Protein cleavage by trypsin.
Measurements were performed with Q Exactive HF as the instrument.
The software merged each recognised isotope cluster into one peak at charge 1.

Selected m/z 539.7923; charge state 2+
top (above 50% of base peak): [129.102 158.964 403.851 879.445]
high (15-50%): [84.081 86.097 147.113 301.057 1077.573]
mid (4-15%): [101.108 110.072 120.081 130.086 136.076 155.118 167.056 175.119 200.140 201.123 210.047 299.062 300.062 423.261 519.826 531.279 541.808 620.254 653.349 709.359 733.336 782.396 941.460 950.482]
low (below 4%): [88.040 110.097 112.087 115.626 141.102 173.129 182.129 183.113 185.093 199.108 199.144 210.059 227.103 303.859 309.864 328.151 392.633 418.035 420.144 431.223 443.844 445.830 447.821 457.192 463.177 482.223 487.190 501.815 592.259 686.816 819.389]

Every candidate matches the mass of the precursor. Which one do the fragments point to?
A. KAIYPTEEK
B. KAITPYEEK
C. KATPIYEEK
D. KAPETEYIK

Best fit: D
Matched b and y ion counts: 4 for A, 4 for B, 4 for C and 8 for D.

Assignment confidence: 99%
Ion assignments: 84.08 [imm(K-NH3)], 86.10 [imm(L/I)], 101.11 [a1], 129.10 [y1-H2O], 130.09 [y1-NH3], 136.08 [imm(Y)], 147.11 [y1], 182.13 [b2-H2O], 183.11 [b2-NH3], 200.14 [b2], 328.15 [int PET], 423.26 [y3], 431.22 [y7-H2O²⁺], 457.19 [int PETE], 531.28 [prec-NH3²⁺], 620.25 [int PETEY], 653.35 [y5], 733.34 [int PETEYI], 782.40 [y6], 819.39 [b7], 879.45 [y7], 950.48 [y8]